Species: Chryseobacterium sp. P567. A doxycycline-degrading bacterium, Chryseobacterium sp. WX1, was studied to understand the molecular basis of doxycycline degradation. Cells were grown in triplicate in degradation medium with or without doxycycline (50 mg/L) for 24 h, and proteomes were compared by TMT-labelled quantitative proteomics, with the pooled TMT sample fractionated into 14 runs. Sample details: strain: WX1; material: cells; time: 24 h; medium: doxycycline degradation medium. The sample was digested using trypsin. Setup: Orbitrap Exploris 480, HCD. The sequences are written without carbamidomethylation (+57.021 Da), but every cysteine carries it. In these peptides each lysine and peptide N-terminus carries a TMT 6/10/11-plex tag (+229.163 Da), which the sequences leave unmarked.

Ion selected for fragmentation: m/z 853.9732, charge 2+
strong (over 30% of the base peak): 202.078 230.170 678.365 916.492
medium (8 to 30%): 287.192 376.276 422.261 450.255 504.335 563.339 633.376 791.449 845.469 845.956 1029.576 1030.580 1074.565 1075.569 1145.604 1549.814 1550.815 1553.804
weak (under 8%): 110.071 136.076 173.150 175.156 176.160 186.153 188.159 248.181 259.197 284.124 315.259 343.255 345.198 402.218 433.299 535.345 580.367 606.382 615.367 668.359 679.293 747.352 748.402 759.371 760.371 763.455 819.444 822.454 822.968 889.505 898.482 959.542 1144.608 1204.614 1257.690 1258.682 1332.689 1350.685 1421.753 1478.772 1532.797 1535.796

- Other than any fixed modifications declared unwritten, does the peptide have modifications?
  None to report.

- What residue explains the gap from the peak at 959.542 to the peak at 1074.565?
  The interval measures 115.023 and matches aspartate (D), residue mass 115.027.

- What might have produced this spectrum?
  - GYLDLPADEQK [99%]

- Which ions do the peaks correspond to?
  136.076 [Imm-Y], 230.170 [cleaved tag], 259.197 [a1], 284.124 [PAD internal], 287.192 [b1], 376.276 [y1], 422.261 [a2], 450.255 [b2], 504.335 [y2], 535.345 [a3], 563.339 [b3], 615.367 [y3-H2O], 633.376 [y3], 678.365 [b4], 748.402 [y4], 763.455 [a5], 791.449 [b5], 819.444 [y5], 898.482 [y6-H2O], 916.492 [y6], 959.542 [b7], 1029.576 [y7], 1030.580 [y7 M+1], 1074.565 [b8], 1144.608 [y8], 1145.604 [y8 M+1], 1257.690 [y9]

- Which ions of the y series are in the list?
  y1, y2, y3, y4, y5, y6, y7, y8 and y9.